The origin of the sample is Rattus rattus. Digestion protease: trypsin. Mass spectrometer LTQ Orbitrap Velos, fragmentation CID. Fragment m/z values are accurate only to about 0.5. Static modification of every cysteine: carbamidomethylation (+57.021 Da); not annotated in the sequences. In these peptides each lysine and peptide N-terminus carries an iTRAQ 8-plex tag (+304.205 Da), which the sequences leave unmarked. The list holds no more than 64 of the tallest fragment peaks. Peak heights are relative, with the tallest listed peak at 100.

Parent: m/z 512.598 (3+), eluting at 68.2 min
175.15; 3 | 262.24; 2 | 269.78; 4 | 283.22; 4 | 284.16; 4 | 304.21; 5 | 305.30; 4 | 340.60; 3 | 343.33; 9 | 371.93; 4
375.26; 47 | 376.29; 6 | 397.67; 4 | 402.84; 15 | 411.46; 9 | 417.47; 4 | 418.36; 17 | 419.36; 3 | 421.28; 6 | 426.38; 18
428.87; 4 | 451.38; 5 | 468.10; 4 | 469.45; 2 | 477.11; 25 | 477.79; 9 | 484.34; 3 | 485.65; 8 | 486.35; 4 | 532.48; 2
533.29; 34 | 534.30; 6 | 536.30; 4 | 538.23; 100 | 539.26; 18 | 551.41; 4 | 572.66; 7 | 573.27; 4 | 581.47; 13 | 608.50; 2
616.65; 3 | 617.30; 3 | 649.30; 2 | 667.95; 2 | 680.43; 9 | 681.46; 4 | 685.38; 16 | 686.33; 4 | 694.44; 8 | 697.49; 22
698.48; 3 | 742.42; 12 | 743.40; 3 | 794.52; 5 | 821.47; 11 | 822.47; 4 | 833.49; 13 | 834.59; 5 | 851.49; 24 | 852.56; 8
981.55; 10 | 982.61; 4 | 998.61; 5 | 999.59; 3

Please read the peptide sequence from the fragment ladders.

The precursor, m/z 512.598 with charge state 3+, has neutral mass 1534.772 Da.

y ladder as read from the C-terminus, with water plus a proton (19.018) as the base:
y1 175.15: +156.13 = R
y2 304.21: +129.06 = E
y3 375.26: +71.05 = A
y4 538.23: +162.97 = Y
y5 685.38: +147.15 = F
y6 742.42: +57.04 = G
Taking the last y ion from MH+ leaves 793.36 = a mass that would fit G + K(+304.21), after taking off the terminal +304.21

From a start of one proton (1.007), the b ions read from the N-terminal end:
b1 418.36: +417.35 = L/I with the terminal +304.21
b2 533.29: +114.93 = D
b3 680.43: +147.14 = F
b4 794.52: +114.09 = N
b5 851.49: +56.97 = G
b6 998.61: +147.12 = F

The spectrum matches LDFNGFYAER, whose calculated mass is 1534.772 Da. Note that the steps do not separate L from I.

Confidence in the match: 99%
Peak labels: [(175.15, "y1+"), (304.21, "y2+"), (343.33, "y5++"), (371.93, "y6++"), (375.26, "y3+"), (376.29, "y3+ isotope"), (418.36, "b1+"), (419.36, "b1+ isotope"), (426.38, "b5++"), (428.87, "y7++"), (533.29, "b2+"), (534.30, "b2+ isotope"), (538.23, "y4+"), (539.26, "y4+ isotope"), (581.47, "b7++"), (680.43, "b3+"), (685.38, "y5+"), (686.33, "y5+ isotope"), (742.42, "y6+"), (743.40, "y6+ isotope"), (794.52, "b4+"), (833.49, "b5-H2O+"), (834.59, "b5-H2O+ isotope"), (851.49, "b5+"), (852.56, "b5+ isotope"), (981.55, "b6-NH3+"), (982.61, "b6-NH3+ isotope"), (998.61, "b6+"), (999.59, "b6+ isotope")]